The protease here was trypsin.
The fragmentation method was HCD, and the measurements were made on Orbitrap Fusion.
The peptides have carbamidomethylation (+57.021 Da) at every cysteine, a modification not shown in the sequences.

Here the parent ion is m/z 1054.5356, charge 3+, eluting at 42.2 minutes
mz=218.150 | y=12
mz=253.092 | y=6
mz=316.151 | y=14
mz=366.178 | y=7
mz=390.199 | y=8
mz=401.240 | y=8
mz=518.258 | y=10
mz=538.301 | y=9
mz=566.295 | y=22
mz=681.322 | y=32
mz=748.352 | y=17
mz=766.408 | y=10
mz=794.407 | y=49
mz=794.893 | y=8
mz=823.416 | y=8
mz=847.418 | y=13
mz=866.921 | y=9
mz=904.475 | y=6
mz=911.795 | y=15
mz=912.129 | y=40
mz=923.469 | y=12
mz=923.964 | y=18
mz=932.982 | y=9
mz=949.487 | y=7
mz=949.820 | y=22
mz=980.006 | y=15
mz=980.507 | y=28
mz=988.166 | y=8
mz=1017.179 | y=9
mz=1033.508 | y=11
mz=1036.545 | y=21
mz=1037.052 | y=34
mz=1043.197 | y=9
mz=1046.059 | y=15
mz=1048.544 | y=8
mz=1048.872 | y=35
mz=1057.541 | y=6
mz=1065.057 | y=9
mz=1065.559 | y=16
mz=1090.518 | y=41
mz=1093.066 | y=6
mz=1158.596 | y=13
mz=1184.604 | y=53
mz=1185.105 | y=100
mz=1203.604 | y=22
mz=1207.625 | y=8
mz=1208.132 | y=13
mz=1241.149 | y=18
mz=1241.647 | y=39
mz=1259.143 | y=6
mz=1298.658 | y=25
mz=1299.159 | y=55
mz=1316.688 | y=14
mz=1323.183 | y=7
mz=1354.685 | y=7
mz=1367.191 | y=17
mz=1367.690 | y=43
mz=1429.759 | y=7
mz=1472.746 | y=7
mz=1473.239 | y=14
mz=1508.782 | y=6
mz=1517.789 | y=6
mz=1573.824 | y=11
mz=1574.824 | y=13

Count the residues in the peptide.
30 residues.

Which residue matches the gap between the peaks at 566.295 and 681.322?
The interval measures 115.027 and matches aspartate (D), residue mass 115.027.

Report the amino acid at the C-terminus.
Lysine, i.e. K.

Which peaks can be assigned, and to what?
218.150 (y2 +AK), 390.199 (y4 +GD), 518.258 (y5 +Q), 748.352 (y7 +TE), 847.418 (y8 +V), 1090.518 (y10 +GW), 1203.604 (y11 +L), 1316.688 (y12 +L), 1573.824 (y15 +GSL), 904.475 (y17^2 +PH), 932.982 (y18^2 +G), 1184.604 (y23^2), 1241.149 (y24^2 +L), 1298.658 (y25^2 +D), 1367.191 (y26^2 +H), 949.487 (y27^3 +I), 316.151 (b3 +ISD), 566.295 (b5 +IH), 681.322 (b6 +D), 794.407 (b7 +L), 794.893 (b15^2), 866.921 (b17^2 +GS), 923.469 (b18^2 +L), 980.006 (b19^2 +L), 1036.545 (b20^2 +L), 1065.057 (b21^2 +G), 1207.625 (b23^2 +WV), 538.301 (a5), 766.408 (a7), 1048.544 (p-18^3), 1048.872 (p-17^3), 253.092 (HD internal), 366.178 (DIH internal), 923.964 (b18^2 iso1), 949.820 (y27^3 iso1), 980.507 (b19^2 iso1), 1037.052 (b20^2 iso1), 1065.559 (b21^2 iso1), 1185.105 (y23^2 iso1), 1208.132 (b23^2 iso1), 1241.647 (y24^2 iso1), 1299.159 (y25^2 iso1), 1367.690 (y26^2 iso1), 1574.824 (y15 iso1)

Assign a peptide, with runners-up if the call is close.
ISDIHDLPSATFGPHGSLLLGWVTEQGDAK
Match probability: 99%